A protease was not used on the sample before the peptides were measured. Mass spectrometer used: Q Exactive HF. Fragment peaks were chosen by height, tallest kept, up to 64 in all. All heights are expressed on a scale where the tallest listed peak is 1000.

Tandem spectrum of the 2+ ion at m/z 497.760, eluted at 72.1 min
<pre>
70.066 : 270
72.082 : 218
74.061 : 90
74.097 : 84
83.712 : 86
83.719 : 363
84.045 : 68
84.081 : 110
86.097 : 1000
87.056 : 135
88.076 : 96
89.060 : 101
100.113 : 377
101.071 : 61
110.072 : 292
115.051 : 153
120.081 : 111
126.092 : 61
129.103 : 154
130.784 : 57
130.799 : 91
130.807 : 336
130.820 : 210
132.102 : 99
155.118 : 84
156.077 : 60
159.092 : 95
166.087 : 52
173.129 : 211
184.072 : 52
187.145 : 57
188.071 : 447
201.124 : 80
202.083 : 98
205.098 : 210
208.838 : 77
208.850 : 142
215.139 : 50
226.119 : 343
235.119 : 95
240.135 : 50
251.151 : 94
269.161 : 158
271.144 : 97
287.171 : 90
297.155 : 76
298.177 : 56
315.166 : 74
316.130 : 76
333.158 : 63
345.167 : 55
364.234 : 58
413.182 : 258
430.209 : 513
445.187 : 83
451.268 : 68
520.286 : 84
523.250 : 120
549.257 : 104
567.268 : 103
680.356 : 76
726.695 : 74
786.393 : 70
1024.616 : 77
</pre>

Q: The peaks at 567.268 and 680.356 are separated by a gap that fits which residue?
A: The match is leucine or isoleucine (L/I): gap 113.088, residue mass 113.084.

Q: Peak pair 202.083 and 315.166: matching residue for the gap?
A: It works out to 113.083, which fits leucine or isoleucine (L/I) (residue mass 113.084).

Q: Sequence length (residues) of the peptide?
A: 9 amino acid residues.

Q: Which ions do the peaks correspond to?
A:
m/z 70.066: P immonium
m/z 84.045: Q-NH3 immonium
m/z 86.097: L/I immonium
m/z 87.056: a2
m/z 101.071: Q immonium
m/z 110.072: H immonium
m/z 115.051: b2
m/z 159.092: W immonium
m/z 184.072: b3-H2O
m/z 202.083: b3
m/z 205.098: y1
m/z 287.171: a4
m/z 297.155: b4-H2O
m/z 315.166: b4
m/z 316.130: y2-NH3
m/z 333.158: y2
m/z 364.234: int LIH
m/z 413.182: y3-NH3
m/z 430.209: y3
m/z 451.268: int SLIH
m/z 549.257: y4-H2O
m/z 567.268: y4
m/z 680.356: y5

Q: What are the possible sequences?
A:
1) GGSLIHPQW	99%

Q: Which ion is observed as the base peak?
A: mz=86.097; ion=L/I immonium; description=the immonium ion of leucine or isoleucine

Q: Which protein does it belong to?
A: Tryptase beta-2 (TPSB2, P20231), residues 60 to 68 (other genes whose proteins hold it: 3).

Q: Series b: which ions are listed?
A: b2, b3 and b4.

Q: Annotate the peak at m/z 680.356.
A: The peak at m/z 680.356 is y5: the last 5 residues (IHPQW), charge 1+.